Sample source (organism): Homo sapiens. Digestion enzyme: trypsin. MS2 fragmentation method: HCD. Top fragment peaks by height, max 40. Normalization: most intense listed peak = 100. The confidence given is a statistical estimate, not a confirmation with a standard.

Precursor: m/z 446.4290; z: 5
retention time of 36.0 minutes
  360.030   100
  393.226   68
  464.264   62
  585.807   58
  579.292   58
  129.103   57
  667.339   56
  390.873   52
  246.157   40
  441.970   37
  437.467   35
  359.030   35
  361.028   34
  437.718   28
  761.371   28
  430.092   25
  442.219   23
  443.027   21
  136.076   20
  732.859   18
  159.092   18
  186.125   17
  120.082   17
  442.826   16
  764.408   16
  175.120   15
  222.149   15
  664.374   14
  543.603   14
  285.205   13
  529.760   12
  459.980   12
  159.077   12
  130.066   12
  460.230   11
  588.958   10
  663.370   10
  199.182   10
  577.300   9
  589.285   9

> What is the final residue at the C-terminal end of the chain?
R (arginine).

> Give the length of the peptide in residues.
18 amino acid residues.

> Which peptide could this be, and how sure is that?
RKWEEGRIDYMGKDAFAR
How sure: 0.99

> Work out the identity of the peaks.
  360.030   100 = none
  393.226   68 = y3
  464.264   62 = y4
  585.807   58 = b9^2+
  579.292   58 = y5
  129.103   57 = none
  667.339   56 = b10^2+
  390.873   52 = b9^3+
  246.157   40 = y2
  441.970   37 = none
  437.467   35 = none
  359.030   35 = none
  361.028   34 = none
  437.718   28 = none
  761.371   28 = b12^2+
  430.092   25 = none
  442.219   23 = none
  443.027   21 = parent-NH3^5+
  136.076   20 = imm. Y
  732.859   18 = b11^2+
  159.092   18 = imm. W
  186.125   17 = int(GK)
  120.082   17 = imm. F
  442.826   16 = parent-H2O^5+
  764.408   16 = y7
  175.120   15 = y1
  222.149   15 = none
  664.374   14 = none
  543.603   14 = y14^3+
  285.205   13 = b2
  529.760   12 = y9^2+
  459.980   12 = none
  159.077   12 = none
  130.066   12 = none
  460.230   11 = none
  588.958   10 = b14^3+
  663.370   10 = none
  199.182   10 = none
  577.300   9 = b9-NH3^2+
  589.285   9 = none

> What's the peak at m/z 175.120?
Assignment for m/z 175.120: y1, i.e. the last residue (R), charge 1+.

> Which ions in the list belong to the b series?
b2, b9, b10, b11, b12 and b14.

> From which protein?
Glycogenin-2 (GYG2, O15488), residues 474 to 491.